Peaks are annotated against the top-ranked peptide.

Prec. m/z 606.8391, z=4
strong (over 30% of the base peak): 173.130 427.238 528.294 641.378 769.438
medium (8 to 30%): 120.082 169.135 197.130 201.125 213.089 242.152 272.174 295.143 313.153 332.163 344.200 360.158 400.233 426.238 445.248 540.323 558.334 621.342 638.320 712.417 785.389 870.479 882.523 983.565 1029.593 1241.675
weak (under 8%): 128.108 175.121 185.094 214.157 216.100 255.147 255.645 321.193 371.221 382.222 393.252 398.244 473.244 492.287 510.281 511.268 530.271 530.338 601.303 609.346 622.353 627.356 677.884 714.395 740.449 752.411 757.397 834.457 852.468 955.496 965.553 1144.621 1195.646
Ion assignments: y1 +R at 175.12 | y2 +P at 272.17 | y3 +Q at 400.23 | y4 +Q at 528.29 | y5 +L at 641.38 | y5²⁺ at 321.19 | y6 +A at 712.42 | y7 +G at 769.44 | y8 +L at 882.52 | y9 +F at 1029.59 | y10 +D at 1144.62 | y11 +P at 1241.68 | y11²⁺ at 621.34 | y12²⁺ +L at 677.88 | b2 +TV at 201.13 | y2-NH3 at 255.15 | y3-H2O at 382.22 | y4-H2O at 510.28 | y4-NH3 at 511.27 | y7-NH3 at 752.41 | b6-H2O at 627.36 | a2 at 173.13 | internal-VP-CO at 169.14 | internal-PS at 185.09 | internal-VP at 197.13 | internal-PD at 213.09 | internal-QL-CO at 214.16 | internal-SQ at 216.10 | internal-QL at 242.15 | internal-PSQ-H2O at 295.14 | internal-PSQ at 313.15 | internal-PVF at 344.20 | internal-PDF at 360.16 | internal-LPSQ at 426.24 | internal-PVFT at 445.25 | internal-LPDF at 473.24 | internal-PVFTL at 558.33 | internal-PDFLGA at 601.30 | internal-PSQLPD at 638.32 | immonium F at 120.08
Putative IDs:
1. TVPVFTLPSQLPDFLGALQQPR | very likely
Molecular formula: C113H178N28O31; Theoretical neutral mass: 2423.3213 Da; Mass error: +2.5 ppm; Matched intensity: 81%; Bonds covered: 13 of 21; Neutral mass: 2423.327 Da

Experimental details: In terms of species, the sample is from Homo sapiens. Proteins were cut into peptides with trypsin. Fragmentation was done with HCD.